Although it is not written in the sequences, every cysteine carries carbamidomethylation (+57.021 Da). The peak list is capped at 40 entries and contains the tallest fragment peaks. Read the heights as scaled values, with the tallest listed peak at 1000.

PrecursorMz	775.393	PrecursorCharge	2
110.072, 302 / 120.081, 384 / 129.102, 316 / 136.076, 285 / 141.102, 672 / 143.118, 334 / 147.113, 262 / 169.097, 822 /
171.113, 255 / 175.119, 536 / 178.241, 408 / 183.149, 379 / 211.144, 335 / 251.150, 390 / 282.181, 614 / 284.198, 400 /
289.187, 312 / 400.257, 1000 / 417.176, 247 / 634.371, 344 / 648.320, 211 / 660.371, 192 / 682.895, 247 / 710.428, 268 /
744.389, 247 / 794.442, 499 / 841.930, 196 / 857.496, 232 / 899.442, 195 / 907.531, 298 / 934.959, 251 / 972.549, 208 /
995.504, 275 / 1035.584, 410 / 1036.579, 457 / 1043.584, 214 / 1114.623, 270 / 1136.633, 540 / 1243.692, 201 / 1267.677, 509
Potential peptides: {"DGVPSVAYLSADEVK": "60%", "none of these": "40%"}
Neutral mass: 1548.771 Da
Interpreted peaks:
y1: 147.113
y6: 648.320
y9: 995.504
y1-H2O: 129.102
y7-NH3: 744.389
imm(Y): 136.076
Looks chimeric with: APIMTGALGSTFIAAK/2 at m/z 774.93, with b2 169.097, b3 282.181, y3 289.187, y8 794.442, y9 907.531, y11 1035.584, y12 1136.633, y13 1267.677

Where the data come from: Organism(s): Moorella thermoacetica ATCC 39073. Recorded for this sample: strain: ATCC 39073. The proteins underwent trypsin digestion. Mass spectrometer Orbitrap Fusion Lumos, fragmentation HCD.